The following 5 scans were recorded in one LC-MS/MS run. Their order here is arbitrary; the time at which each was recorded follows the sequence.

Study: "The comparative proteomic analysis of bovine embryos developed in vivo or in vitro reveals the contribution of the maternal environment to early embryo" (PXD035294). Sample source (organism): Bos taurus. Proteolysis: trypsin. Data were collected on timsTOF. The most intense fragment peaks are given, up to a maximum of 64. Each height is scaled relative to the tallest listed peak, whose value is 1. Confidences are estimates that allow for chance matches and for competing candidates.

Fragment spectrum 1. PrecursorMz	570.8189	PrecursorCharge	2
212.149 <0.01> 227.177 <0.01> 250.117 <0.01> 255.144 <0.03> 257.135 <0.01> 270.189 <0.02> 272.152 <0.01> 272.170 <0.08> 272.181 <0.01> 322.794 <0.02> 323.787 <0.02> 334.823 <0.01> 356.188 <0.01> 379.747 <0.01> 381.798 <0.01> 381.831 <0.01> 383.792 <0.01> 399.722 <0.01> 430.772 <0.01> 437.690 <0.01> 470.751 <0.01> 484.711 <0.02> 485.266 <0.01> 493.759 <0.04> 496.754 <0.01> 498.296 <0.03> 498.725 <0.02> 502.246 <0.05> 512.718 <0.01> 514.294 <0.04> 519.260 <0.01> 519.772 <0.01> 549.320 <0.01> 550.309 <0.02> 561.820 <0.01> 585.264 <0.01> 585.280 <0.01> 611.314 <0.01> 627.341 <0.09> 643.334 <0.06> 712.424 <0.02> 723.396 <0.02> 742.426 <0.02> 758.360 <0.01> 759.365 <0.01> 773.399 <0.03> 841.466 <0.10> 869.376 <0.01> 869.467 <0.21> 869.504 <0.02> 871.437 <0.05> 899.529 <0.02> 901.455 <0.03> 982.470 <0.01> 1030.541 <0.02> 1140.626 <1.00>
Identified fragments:
ion	m/z
y2	272.170
y4	514.294
y5	643.334
y6	758.360
y7	871.437
b2	270.189
b4	498.296
b5	627.341
b7	869.467
y2-NH3	255.144
b6-NH3	723.396
a7	841.466
precursor-H2O++	561.820
precursor	1140.626
Peptide candidates:
#1 IRIDELEPR (99%)
Elution time: 39.4 minutes

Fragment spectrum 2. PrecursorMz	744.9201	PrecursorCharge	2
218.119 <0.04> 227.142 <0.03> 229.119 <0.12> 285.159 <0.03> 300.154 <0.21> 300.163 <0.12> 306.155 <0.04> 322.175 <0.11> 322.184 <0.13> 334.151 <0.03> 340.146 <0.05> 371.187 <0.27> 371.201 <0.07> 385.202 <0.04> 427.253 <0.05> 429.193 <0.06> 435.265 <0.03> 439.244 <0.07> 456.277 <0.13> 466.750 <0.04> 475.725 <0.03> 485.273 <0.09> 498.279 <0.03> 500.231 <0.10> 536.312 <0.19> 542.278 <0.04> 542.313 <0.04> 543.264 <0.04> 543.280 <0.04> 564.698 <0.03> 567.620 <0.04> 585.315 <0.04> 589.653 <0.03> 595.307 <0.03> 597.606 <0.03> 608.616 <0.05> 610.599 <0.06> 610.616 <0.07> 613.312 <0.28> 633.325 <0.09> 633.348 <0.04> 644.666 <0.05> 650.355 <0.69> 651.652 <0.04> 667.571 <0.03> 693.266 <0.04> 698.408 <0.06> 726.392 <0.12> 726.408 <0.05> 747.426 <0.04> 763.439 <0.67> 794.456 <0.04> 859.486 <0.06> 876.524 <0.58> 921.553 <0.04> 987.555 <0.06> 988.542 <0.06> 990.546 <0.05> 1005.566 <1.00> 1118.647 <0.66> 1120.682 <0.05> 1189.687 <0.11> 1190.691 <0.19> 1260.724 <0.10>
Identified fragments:
ion	m/z
y2	322.184
y3	435.265
y4	536.312
y5	650.355
y6	763.439
y7	876.524
y8	1005.566
y9	1118.647
y10	1189.687
y11	1260.724
b2	229.119
b3	300.154
b4	371.187
b6	613.312
b7	726.408
y5-NH3	633.325
y7-NH3	859.486
y8-H2O	987.555
y8-NH3	988.542
b6-H2O	595.307
a6	585.315
internal-AALE	385.202
internal-ALEL	427.253
Peptide candidates:
#1 DLAALELLNTLFR (99%)
Elution time: 101.8 minutes

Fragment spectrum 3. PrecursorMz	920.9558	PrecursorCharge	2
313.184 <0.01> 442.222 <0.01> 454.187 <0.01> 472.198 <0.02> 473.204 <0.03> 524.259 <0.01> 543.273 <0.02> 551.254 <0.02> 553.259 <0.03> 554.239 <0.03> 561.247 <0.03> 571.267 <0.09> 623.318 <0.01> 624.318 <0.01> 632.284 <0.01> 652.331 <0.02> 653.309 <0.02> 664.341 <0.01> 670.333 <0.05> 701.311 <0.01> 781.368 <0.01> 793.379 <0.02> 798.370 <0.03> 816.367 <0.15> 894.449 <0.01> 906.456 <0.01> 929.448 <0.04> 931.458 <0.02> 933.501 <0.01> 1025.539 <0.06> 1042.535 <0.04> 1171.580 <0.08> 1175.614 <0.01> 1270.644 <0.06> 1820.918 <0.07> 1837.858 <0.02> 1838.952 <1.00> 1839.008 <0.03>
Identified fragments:
ion	m/z
y5	561.247
y6	632.284
y8	816.367
y9	929.448
y10	1042.535
y11	1171.580
y12	1270.644
b4	472.198
b5	571.267
b6	670.333
b9	1025.539
y7-H2O	701.311
b4-H2O	454.187
b5-H2O	553.259
b5-NH3	554.239
b6-H2O	652.331
b6-NH3	653.309
b7-H2O	781.368
b8-H2O	894.449
a5	543.273
internal-VNV	313.184
Peptide candidates:
#1 EEVNVVEILPSASPDDK (99%)
Elution time: 69.7 minutes

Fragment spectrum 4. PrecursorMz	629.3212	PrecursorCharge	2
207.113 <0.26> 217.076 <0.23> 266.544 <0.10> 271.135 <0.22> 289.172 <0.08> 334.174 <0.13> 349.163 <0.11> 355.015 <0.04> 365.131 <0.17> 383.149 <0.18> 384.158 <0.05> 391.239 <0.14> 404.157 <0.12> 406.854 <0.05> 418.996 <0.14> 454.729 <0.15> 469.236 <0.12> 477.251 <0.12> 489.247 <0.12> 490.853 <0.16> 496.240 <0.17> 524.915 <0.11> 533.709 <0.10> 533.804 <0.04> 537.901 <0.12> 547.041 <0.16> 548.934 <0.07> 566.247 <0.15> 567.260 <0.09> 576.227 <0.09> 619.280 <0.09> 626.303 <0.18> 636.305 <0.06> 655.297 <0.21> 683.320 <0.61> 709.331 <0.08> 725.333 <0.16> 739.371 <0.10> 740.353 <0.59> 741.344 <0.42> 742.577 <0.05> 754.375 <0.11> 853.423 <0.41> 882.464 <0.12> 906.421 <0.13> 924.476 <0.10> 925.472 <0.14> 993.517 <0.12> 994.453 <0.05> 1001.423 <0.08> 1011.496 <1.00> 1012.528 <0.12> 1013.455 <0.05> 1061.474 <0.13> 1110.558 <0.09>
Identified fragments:
ion	m/z
y5	626.303
y6	683.320
y7	740.353
y8	853.423
y9	924.476
y10	1011.496
y11	1110.558
b3	334.174
y4-H2O	477.251
y10-NH3	994.453
internal-GGMH	383.149
Peptide candidates:
#1 FVSAIGGMHPNK (99%)
Elution time: 26.2 minutes

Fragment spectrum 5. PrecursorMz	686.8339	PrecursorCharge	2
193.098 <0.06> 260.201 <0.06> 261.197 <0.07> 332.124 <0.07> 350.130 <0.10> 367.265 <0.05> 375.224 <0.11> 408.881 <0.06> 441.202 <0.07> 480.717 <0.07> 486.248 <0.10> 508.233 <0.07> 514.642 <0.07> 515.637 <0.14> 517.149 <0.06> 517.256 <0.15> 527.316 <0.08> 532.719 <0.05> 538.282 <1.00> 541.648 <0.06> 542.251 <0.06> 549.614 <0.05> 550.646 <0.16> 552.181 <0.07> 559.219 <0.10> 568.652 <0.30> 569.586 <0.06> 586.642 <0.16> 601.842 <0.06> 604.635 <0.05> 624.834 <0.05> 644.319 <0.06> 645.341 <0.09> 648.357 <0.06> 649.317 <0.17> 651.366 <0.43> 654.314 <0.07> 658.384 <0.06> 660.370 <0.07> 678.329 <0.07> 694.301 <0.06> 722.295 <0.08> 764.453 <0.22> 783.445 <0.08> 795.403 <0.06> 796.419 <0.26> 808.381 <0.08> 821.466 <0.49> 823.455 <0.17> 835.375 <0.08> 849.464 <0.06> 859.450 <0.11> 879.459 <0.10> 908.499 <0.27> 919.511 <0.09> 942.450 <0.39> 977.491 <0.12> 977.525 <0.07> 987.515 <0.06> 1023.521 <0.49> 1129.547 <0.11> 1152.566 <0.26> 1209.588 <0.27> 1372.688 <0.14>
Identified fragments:
ion	m/z
y3	375.224
y4	538.282
y5	651.366
y6	764.453
y7	821.466
y8	908.499
y9	1023.521
y10	1152.566
y11	1209.588
b3	350.130
b5	552.181
b7	722.295
b8	835.375
b3-H2O	332.124
a2	193.098
a7	694.301
Peptide candidates:
#1 YGEDSGLIYDLK (99%)
Elution time: 60.2 minutes